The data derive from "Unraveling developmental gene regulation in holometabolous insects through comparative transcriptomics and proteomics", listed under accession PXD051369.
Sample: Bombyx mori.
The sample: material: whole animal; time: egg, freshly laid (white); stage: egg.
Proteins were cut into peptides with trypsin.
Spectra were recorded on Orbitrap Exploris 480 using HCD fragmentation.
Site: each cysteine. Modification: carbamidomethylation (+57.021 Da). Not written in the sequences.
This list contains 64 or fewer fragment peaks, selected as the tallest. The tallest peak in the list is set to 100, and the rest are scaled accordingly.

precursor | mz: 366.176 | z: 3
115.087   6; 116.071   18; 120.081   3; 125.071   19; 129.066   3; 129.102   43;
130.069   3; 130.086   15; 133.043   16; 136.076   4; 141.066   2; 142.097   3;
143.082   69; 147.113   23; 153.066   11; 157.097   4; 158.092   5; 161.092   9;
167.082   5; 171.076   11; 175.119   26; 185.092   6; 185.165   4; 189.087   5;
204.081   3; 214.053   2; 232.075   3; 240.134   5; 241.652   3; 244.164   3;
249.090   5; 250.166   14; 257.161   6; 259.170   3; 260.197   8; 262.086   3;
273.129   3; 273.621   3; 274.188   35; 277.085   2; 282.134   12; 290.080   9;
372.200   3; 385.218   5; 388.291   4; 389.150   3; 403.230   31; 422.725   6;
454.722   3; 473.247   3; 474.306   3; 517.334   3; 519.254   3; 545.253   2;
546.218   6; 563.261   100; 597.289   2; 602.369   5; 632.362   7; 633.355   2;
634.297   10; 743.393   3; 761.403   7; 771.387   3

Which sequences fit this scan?
STM(ox)EDEKLK
Probability correct: 90%

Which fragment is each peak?
129.10 y1-H2O
147.11 y1
130.09 y1-NH3
250.17 y4-H2O++
171.08 b2-H2O
161.09 a2
260.20 y2
761.40 y6
632.36 y5
422.73 y7-CH4SO++
189.09 b2
388.29 y3
517.33 y4
259.17 y4++
372.20 y6-H2O++
454.72 y7++
743.39 y6-H2O

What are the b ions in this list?
b2.

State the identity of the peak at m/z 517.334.
You are looking at y4 at m/z 517.334, which corresponds to the last 4 residues (EKLK), charge 1+.